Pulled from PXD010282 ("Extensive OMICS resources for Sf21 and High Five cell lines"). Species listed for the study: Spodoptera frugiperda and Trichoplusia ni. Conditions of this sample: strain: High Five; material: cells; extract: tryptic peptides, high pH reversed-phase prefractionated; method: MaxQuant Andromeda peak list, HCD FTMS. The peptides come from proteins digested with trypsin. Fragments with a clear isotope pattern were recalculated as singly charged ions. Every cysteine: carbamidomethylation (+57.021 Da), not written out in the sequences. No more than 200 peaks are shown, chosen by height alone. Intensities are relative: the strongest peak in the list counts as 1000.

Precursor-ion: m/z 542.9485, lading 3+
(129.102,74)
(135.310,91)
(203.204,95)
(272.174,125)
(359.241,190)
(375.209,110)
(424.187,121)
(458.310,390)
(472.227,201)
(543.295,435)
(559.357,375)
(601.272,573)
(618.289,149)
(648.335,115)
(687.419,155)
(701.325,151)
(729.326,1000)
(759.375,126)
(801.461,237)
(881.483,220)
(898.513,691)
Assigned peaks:
| m/z | ion |
|---|---|
| 359.24 | y3 |
| 458.31 | y4 |
| 559.36 | y5 |
| 687.42 | y6 |
| 801.46 | y7 |
| 898.51 | y8 |
| 472.23 | b4 |
| 601.27 | b5 |
| 729.33 | b6 |
| 881.48 | y8-NH3 |
Leading candidate: RNSNEQPNQTVALR
Confidence: 99%
Error: +0.2 ppm
Explained intensity: 72%
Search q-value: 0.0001
Protein: RNA exonuclease 4 (LOC113492267, A0A7E5VB45)
Protein positions: 56-69
Organism: Trichoplusia ni
Precursor neutral mass: 1625.824 Da
Stretches of unproven order: R1-N4, A12-R14